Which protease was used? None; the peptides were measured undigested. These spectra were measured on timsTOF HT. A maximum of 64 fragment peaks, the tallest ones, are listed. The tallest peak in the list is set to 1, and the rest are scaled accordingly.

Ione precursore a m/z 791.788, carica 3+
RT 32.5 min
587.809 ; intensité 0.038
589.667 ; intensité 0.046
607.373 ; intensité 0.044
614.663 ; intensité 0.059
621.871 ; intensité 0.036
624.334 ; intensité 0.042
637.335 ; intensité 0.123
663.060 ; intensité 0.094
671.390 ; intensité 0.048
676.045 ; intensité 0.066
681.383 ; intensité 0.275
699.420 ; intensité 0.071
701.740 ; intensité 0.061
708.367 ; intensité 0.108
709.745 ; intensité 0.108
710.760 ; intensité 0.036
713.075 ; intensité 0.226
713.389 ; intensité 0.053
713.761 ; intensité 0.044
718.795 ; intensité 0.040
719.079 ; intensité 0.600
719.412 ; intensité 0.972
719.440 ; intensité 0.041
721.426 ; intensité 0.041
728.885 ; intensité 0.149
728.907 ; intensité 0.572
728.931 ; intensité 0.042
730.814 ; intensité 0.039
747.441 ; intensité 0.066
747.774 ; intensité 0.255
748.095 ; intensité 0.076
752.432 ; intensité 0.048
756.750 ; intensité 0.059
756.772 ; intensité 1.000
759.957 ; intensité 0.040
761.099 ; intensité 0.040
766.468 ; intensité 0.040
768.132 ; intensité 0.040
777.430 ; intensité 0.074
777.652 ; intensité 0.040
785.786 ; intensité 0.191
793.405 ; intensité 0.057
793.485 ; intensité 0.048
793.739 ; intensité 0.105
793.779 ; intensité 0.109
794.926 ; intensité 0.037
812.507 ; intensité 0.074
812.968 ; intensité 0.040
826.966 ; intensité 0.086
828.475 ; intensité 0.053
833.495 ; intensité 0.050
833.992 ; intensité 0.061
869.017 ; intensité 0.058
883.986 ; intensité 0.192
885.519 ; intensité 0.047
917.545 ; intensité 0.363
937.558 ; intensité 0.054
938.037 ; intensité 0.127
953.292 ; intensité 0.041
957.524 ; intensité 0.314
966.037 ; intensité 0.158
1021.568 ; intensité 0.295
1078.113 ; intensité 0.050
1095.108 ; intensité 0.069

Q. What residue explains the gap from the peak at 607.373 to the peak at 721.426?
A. The gap comes to 114.053. The residue that fits is asparagine (N), residue mass 114.043.

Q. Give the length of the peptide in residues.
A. The peptide has 21 residues.

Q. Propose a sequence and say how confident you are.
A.
1. ALSDLHAHKLRVDPVNFKLLS | confident, 99%

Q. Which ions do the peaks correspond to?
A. 607.373 is y5; 637.335 is b6; 671.390 is b12 2+; 699.420 is int. PVNFKL; 708.367 is b7; 721.426 is y6; 728.907 is b13 2+; 777.430 is b14 2+; 785.786 is parent-H2O 3+; 826.966 is b15 2+; 833.495 is y14 2+; 833.992 is y14 2+ M+1; 869.017 is y15 2+; 883.986 is b16 2+; 917.545 is y8; 937.558 is y16 2+; 957.524 is b17 2+; 1021.568 is b18 2+; 1078.113 is b19 2+; 1095.108 is y19 2+

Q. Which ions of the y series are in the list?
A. y5, y6, y8, y14, y15, y16 and y19.

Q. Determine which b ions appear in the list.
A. b6, b7, b12, b13, b14, b15, b16, b17, b18 and b19.